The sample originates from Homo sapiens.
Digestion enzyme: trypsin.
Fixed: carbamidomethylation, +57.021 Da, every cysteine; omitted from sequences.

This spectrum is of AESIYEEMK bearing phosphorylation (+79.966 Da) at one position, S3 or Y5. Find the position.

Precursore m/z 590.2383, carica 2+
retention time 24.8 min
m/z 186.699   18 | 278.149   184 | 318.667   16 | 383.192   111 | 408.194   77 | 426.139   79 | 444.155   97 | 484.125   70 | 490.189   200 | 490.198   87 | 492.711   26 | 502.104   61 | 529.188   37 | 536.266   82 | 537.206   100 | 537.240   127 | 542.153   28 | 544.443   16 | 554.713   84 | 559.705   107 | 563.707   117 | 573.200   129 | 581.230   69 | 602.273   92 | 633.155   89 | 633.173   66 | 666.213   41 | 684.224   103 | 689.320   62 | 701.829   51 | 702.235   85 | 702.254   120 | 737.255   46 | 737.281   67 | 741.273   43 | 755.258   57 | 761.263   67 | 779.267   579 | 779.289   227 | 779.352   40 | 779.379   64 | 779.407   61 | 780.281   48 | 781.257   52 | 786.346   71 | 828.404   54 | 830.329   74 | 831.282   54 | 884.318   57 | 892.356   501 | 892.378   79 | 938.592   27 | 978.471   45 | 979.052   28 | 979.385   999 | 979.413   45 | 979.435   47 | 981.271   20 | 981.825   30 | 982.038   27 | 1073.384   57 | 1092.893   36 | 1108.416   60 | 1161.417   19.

The signal assigned to y5 at 779.267 and y6 at 892.356 is compatible with Y5 and not with S3. Y5 carries the modification: AESIY(ph)EEMK.

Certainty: very strong, 99%
Annotation: y7 = 979.385 | y5 = 779.267 | y6 = 892.356 | y2 = 278.149 | b4-H2O = 383.192 | internal SIY(ph) = 444.155 | y7++ = 490.198 | y8++ = 554.713 | internal SIY(ph)-H2O = 426.139 | prec-H2O++ = 581.230 | y5-H2O = 761.263 | y8 = 1108.416 | b6-H2O = 755.258 | b7-H2O = 884.318